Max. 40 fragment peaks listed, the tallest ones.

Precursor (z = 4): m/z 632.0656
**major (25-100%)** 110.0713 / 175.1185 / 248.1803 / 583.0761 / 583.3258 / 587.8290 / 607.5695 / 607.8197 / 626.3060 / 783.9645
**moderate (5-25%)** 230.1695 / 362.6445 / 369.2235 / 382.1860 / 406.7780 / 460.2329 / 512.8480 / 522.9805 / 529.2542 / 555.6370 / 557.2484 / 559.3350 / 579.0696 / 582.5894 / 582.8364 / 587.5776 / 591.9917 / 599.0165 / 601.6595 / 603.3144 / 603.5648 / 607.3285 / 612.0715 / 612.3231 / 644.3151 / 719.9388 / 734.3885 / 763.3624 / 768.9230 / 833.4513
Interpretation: [TMT6plex]-RK[TMT6plex]S[Phospho]LYVNHQHPS[Phospho]GPMR, highly likely, 90%
Calculated mass: 2524.2329 Da
Precursor mass error: +0.1 ppm
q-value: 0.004
Taxon: Danio rerio
Observed mass: 2524.233 Da
Ion assignments: imm(H) = 110.0713, y(1) = 175.1185, cleaved tag = 230.1695, y(6)++ = 362.6445, y(7)-H3PO4++ = 382.1860, b(3)-H3PO4++ = 406.7780, y(4) = 460.2329, y(5)-H3PO4 = 529.2542, b(9)+++ = 555.6370, precursor-H3PO4++++ = 607.5695, precursor-H3PO4++++ isotope = 607.8197, y(6)-H3PO4 = 626.3060, b(8)-H3PO4++ = 719.9388, y(7)-H3PO4 = 763.3624, b(8)++ = 768.9230, b(9)-H3PO4++ = 783.9645

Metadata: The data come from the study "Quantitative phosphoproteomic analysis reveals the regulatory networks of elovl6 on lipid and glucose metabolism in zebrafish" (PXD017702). The specimen is from Danio rerio. Sample details: material: liver; extract: IMAC phosphopeptide enrichment; tmt mix: wild type and elovl6 knockout livers. The sample was digested using trypsin. Tandem mass spectra were obtained on Q Exactive Plus by means of HCD fragmentation.